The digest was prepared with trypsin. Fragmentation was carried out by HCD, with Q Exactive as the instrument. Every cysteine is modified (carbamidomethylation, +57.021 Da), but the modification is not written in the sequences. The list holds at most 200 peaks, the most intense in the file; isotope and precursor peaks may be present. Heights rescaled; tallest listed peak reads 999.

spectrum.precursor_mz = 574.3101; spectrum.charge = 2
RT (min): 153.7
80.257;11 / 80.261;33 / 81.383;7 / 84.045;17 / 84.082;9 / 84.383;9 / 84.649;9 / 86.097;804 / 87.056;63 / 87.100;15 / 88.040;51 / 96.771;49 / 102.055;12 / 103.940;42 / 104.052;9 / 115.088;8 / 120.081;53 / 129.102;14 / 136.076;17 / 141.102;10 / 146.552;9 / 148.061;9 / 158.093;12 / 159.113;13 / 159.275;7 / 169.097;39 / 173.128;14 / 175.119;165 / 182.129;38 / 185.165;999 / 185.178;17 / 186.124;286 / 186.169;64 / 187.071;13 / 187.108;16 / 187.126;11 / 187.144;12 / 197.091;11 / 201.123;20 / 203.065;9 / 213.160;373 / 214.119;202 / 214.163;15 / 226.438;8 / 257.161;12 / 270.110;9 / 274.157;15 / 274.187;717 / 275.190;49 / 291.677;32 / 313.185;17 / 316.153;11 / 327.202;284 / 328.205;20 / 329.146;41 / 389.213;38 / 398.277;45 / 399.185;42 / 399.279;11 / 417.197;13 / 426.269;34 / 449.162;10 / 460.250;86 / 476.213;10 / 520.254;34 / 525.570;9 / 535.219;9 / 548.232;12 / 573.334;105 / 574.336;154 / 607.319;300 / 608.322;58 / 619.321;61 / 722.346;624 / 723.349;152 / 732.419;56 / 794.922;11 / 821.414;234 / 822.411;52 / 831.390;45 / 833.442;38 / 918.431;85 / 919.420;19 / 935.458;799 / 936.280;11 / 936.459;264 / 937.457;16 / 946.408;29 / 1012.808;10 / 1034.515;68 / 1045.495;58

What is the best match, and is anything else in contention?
{"LVNVDFADVR": "99%"}

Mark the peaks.
86.097 → immonium L/I
87.056 → immonium N
87.100 → immonium L/I isotope
88.040 → immonium D
120.081 → immonium F
158.093 → y1-NH3
175.119 → y1
185.165 → a2
186.124 → VN-CO internal
186.169 → a2 isotope
187.071 → AD internal
213.160 → b2
214.119 → VN internal
214.163 → b2 isotope
257.161 → y2-NH3
274.187 → y2
275.190 → y2 isotope
313.185 → VNV internal
327.202 → b3
328.205 → b3 isotope
329.146 → NVD internal
389.213 → y3
398.277 → a4
399.279 → a4 isotope
426.269 → b4
460.250 → y4
476.213 → NVDF internal
607.319 → y5
608.322 → y5 isotope
722.346 → y6
723.349 → y6 isotope
821.414 → y7
822.411 → y7 isotope
918.431 → y8-NH3
935.458 → y8
936.459 → y8 isotope
937.457 → y8 2nd isotope